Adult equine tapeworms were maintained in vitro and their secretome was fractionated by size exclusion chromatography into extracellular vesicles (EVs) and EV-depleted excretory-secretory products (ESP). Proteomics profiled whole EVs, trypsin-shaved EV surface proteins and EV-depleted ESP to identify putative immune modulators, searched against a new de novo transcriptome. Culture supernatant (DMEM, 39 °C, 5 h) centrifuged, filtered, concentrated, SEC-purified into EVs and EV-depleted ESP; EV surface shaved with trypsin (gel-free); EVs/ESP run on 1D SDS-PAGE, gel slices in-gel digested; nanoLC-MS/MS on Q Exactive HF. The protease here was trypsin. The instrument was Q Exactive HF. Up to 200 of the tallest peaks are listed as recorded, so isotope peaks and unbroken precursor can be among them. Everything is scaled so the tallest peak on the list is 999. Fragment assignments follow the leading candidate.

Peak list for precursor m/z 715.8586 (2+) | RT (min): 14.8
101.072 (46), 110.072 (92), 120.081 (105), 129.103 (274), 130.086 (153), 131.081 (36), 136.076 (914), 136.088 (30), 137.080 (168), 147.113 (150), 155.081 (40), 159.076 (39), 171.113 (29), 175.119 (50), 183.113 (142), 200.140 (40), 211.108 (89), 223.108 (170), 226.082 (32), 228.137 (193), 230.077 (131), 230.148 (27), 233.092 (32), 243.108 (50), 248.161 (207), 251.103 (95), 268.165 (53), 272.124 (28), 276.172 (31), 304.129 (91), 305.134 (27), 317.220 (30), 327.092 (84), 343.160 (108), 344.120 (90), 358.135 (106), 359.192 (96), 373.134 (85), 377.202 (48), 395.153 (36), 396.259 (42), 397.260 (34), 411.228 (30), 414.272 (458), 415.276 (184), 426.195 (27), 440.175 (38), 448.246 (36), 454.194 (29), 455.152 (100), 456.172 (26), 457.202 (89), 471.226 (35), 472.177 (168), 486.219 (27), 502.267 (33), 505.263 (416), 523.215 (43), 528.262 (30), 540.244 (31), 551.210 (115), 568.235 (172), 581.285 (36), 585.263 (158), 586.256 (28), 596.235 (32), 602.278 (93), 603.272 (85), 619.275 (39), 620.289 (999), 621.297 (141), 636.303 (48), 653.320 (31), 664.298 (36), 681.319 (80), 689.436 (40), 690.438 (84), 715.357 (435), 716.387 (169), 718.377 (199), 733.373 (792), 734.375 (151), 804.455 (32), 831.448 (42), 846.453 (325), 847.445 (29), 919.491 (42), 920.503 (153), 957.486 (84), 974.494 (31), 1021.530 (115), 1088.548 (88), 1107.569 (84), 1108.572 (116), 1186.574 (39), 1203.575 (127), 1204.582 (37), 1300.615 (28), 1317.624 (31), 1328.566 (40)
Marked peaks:
  101.072 imm(Q)
  129.103 y1-H2O
  130.086 y1-NH3
  147.113 y1
  200.140 a2
  211.108 b2-NH3
  228.137 b2
  230.077 internal ND
  230.148 y2-H2O
  243.108 internal NQ
  248.161 y2
  343.160 b3
  344.120 internal NDN
  358.135 internal DNQ
  359.192 y3-H2O
  373.134 internal DGAE
  377.202 y3
  440.175 b4-NH3
  448.246 y4
  457.202 b4
  472.177 internal NDNQ
  505.263 y5
  568.235 b5-NH3
  585.263 b5
  602.278 y6-H2O
  603.272 y6-NH3
  620.289 y6
  621.297 y6 M+1
  681.319 b6-NH3
  733.373 y7
  734.375 y7 M+1
  846.453 y8
  957.486 y9-NH3
  1088.548 y10
  1186.574 y11-NH3
  1203.575 y11
  1204.582 y11 M+1
  1300.615 y12-NH3
  1317.624 y12
Likeliest peptide: INDNQIIDGAETK
Posterior probability: 0.99
Chemical formula: C59H99N17O24 | Theoretical neutral mass: 1429.7049 Da | Bonds covered: 12 of 12 | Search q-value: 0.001 | Observed mass: 1429.703 Da | Residues the ladder does not order: none